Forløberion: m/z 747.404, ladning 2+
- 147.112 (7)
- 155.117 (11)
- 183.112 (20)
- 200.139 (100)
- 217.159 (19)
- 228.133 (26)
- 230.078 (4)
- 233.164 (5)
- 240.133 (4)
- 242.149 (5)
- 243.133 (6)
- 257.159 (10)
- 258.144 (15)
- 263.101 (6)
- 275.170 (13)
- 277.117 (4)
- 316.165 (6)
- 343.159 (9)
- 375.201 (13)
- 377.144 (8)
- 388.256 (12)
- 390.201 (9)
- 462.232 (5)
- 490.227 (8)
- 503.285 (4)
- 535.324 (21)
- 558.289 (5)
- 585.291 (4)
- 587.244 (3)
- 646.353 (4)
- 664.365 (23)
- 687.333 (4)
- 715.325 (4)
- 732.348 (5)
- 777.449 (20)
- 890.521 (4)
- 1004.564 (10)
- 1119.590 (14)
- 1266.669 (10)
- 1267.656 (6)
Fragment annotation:
147.112: y(1)
275.170: y(2)
388.256: y(3)
535.324: y(4)
664.365: y(5)
777.449: y(6)
1004.564: y(8)
1119.590: y(9)
1266.669: y(10)
228.133: b(2)
375.201: b(3)
490.227: b(4)
257.159: y(2)-H2O
258.144: y(2)-NH3
646.353: y(5)-H2O
587.244: b(5)-NH3
200.139: a(2)
462.232: a(4)
230.078: internal-DN
242.149: internal-LQ
243.133: internal-IE
263.101: internal-FD
277.117: internal-EF
343.159: internal-DNL
377.144: internal-FDN
390.201: internal-IEF
503.285: internal-LIEF
Peptide: NLFDNLIEFLQK
Posterior probability: 0.99
Runners-up: -
Formula: C70H108N16O20
Monoisotopic mass: 1492.7926 Da
Explained intensity: 79%
Protein: Origin recognition complex subunit 3 (ORC3, Q9UBD5)
Protein's organism: Homo sapiens
Order not fixed by the main ion series: N1-L2, N5-L6

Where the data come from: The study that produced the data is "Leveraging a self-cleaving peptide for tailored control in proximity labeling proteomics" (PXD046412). Sample species: Homo sapiens. The sample: material: cells; extract: streptavidin pull-down of biotinylated proteins. The digesting enzyme was trypsin. Instrument | Q Exactive HF. Fragment peaks have been charge-reduced to 1+ wherever their charge could be determined.